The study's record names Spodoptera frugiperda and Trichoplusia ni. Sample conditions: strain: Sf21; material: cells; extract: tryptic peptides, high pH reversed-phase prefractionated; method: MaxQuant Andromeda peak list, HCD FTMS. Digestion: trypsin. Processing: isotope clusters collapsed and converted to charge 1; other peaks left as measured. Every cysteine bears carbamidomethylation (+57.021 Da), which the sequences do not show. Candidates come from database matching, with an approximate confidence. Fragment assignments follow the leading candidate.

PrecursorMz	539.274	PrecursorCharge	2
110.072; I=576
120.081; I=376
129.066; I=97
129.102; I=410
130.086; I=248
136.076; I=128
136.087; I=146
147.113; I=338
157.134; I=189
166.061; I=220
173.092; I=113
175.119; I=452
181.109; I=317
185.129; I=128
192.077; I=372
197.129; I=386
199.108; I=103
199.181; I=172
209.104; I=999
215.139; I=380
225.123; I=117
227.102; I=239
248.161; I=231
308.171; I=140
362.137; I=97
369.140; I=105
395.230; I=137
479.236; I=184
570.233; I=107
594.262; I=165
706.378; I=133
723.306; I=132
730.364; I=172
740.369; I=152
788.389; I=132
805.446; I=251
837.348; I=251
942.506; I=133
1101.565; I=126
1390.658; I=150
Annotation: 110.072 (immonium H) | 120.081 (immonium F) | 129.102 (y1-H2O) | 130.086 (y1-NH3) | 147.113 (y1) | 181.109 (a2) | 209.104 (b2) | 248.161 (y2) | 308.171 (b3) | 362.137 (internal VDM(+15.99)) | 395.230 (y3) | 570.233 (b5) | 706.378 (y6-CH4SO) | 805.446 (y7-CH4SO) | 942.506 (y8-CH4SO)
Plausible peptides:
  AHVDM(+15.99)LFTK: confident
Mods: oxidation on M5 | Elemental formula: C48H76N12O14S | Monoisotopic mass: 1076.5325 Da | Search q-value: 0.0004 | Residues whose order the peaks leave open: A1-H2, D4-M5